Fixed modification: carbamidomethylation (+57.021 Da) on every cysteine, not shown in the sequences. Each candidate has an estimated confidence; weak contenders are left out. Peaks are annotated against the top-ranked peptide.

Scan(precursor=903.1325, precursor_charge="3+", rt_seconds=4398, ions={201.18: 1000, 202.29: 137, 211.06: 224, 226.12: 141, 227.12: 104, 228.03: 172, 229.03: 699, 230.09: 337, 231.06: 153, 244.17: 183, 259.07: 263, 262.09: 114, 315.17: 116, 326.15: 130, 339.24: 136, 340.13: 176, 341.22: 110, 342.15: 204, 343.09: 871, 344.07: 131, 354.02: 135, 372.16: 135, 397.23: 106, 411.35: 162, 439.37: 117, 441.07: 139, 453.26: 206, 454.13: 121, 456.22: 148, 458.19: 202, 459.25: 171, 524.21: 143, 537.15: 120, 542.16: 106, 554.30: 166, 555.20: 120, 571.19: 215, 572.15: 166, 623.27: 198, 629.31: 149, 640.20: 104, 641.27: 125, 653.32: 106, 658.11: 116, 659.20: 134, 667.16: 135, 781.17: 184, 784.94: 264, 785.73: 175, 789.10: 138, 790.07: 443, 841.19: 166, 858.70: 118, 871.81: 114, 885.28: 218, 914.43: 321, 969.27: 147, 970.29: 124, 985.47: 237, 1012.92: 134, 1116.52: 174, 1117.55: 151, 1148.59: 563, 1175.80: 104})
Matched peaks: 201.18 -> a2+, 211.06 -> b2-H2O+, 229.03 -> b2+, 262.09 -> y2+, 342.15 -> b3+, 372.16 -> y3-H2O+, 456.22 -> b4+, 537.15 -> y4+, 571.19 -> b5+, 784.94 -> y13++, 969.27 -> y8+, 1012.92 -> y17++, 1116.52 -> y9+, 1117.55 -> y9+ M+1
Peptide: DILNDINDILPLEIFSTEDFKDK
Posterior probability: 0.99
Modifications: none
Calculated monoisotopic mass: 2706.3640 Da
Precursor mass error: +4.3 ppm
Intensity explained: 29%
Bond coverage: 10 of 22
Observed mass: 2706.376 Da
Order taken from the database: D1-I2, N7-L10, P11-I14, S16-D19, F20-K21, D22-K23

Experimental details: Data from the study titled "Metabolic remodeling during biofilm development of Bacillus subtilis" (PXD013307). Biological source: Bacillus subtilis subsp. subtilis NCIB 3610 = ATCC 6051 = DSM 10. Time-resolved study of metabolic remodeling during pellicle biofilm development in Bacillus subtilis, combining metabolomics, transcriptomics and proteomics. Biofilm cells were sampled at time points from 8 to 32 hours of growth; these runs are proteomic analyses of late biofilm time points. The protease here was trypsin. Fragmentation was done with HCD. Fragment tolerance: 0.5 m/z.